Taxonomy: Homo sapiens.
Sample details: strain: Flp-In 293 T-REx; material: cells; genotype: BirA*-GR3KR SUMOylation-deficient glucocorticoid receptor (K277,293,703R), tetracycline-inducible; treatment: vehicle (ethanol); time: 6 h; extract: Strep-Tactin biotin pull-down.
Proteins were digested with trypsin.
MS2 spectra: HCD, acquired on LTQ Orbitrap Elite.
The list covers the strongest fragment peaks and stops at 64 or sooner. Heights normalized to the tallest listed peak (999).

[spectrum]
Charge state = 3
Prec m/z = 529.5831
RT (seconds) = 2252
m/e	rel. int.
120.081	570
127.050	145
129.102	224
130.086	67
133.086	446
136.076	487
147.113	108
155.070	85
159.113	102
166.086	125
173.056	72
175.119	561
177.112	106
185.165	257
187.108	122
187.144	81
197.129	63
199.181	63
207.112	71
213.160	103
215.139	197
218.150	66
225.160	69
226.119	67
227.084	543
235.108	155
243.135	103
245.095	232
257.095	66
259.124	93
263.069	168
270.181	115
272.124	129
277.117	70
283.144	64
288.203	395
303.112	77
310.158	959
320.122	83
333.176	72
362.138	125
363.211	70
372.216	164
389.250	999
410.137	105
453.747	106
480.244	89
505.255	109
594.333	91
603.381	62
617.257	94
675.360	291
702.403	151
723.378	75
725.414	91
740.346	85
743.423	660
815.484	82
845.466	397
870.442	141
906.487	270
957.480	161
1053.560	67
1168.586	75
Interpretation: GDVM(ox)DFYK(bio)TLR
How sure: 90%
Modifications: oxidation on M4 and biotinylation on K8
Precursor mass error: +0.4 ppm
Bond coverage: 9 of 10
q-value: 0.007
Species: Homo sapiens
Fragment ions: 175.12 (y(1)), 288.20 (y(2)), 389.25 (y(3)), 743.42 (y(4)), 372.22 (y(4)²⁺), 906.49 (y(5)), 453.75 (y(5)²⁺), 1053.56 (y(6)), 1168.59 (y(7)), 173.06 (b(2)), 272.12 (b(3)), 725.41 (y(4)-H2O), 363.21 (y(4)-H2O²⁺), 617.26 (b(6)-CH4SO), 362.14 (int DVM(ox)), 410.14 (int M(ox)DF), 120.08 (immonium F), 136.08 (immonium Y)